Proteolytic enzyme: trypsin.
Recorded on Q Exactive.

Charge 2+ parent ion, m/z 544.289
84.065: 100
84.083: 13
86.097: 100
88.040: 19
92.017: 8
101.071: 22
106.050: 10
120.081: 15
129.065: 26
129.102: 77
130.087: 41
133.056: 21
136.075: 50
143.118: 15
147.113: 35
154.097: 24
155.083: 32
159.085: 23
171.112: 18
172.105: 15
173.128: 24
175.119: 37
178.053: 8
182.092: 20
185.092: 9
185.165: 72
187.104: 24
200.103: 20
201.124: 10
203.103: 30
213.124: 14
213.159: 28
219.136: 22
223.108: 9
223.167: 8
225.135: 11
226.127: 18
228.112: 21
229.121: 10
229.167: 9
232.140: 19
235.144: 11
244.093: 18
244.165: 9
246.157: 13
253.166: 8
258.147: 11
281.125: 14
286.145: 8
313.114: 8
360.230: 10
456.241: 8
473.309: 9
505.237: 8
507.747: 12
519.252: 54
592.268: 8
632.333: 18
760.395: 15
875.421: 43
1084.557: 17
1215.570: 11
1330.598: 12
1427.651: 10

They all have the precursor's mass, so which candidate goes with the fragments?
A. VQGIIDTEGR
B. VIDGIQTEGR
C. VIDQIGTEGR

Answer: C
Matched b and y fragment ions: 2 for A, 5 for B and 8 for C.

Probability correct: 99%
Peak assignments:
175.119: y1 +R
232.140: y2 +G
519.252: y5 +GTE
632.333: y6 +I
760.395: y7 +Q
875.421: y8 +D
213.159: b2 +VI
456.241: b4 +DQ
185.165: a2
86.097: Imm-L/I
88.040: Imm-D
101.071: Imm-Q